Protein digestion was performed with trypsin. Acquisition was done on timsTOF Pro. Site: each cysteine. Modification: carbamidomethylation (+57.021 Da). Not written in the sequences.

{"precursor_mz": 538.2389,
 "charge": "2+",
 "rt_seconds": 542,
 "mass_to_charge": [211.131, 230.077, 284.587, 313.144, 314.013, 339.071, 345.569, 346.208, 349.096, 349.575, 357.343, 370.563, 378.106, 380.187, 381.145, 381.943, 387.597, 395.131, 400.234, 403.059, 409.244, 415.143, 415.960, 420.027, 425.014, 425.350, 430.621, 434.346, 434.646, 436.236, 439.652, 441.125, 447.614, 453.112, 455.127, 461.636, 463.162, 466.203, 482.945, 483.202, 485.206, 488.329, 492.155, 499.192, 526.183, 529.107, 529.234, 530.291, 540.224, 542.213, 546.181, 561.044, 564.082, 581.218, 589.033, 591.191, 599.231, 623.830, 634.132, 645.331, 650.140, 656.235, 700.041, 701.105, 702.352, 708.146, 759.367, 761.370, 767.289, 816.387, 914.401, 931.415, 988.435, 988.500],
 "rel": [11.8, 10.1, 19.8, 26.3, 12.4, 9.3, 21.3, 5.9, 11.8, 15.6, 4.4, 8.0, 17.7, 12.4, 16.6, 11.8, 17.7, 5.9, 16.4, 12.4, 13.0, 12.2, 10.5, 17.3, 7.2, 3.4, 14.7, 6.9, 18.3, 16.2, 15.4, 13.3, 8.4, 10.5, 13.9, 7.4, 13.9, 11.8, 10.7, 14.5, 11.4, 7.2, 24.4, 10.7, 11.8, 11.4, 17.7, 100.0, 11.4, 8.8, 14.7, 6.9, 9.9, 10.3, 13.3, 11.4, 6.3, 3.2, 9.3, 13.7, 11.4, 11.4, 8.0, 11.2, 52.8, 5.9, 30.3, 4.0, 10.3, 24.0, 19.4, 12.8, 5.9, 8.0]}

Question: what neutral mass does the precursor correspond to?
1074.463 Da; that is (m/z − 1.00728) times 2.

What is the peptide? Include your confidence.
- SGDGGGDPSGAAK, very strong, 99%

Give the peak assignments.
346.21 y4
530.29 y6
645.33 y7
702.35 y8
759.37 y9
380.19 y9++
816.39 y10
931.42 y11
988.44 y12
546.18 b7
914.40 y11-NH3
529.23 precursor-H2O++
230.08 internal GDG